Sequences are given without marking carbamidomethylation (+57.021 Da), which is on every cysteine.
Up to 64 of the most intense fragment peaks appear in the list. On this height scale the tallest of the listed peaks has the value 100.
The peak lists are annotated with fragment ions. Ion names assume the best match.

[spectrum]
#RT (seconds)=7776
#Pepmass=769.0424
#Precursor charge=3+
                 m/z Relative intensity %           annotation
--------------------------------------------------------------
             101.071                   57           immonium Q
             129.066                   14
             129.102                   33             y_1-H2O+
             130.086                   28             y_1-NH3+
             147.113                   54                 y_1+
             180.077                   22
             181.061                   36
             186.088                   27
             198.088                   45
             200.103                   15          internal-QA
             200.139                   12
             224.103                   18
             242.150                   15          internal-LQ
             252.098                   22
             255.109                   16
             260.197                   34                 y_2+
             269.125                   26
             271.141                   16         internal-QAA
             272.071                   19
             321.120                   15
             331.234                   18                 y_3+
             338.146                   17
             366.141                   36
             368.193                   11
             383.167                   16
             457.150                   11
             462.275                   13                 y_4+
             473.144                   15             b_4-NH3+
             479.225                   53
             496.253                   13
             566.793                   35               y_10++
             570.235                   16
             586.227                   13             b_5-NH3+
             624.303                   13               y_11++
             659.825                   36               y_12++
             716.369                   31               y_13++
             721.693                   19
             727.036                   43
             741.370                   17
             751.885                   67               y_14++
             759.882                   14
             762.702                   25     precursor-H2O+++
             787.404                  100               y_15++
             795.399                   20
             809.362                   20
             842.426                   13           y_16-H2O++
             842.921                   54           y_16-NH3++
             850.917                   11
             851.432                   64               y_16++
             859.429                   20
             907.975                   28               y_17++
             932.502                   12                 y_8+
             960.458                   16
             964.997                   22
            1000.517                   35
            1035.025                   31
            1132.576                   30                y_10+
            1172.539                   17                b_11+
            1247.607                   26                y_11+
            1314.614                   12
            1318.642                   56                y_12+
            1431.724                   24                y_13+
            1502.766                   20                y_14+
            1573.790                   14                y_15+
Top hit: (carb)-QCASLQAAIADAEQRGEMALK isolated at M+1
How sure: 90%
Theoretical neutral mass: 2303.0998 Da
Share of listed intensity explained: 57%
Cleavages seen: 13 of 20
From protein: Keratin, type II cytoskeletal 6C (KRT6C, P48668)

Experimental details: Source organism: Homo sapiens. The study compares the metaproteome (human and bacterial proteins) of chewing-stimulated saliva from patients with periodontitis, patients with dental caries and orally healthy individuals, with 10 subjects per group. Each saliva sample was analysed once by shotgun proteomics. Recorded for this sample: material: stimulated saliva; extract: LysC and trypsin digest; method: nano-LC C18 reversed phase, Q Exactive HF, top12 DDA HCD. The sample was digested using trypsin. Fragmentation | HCD.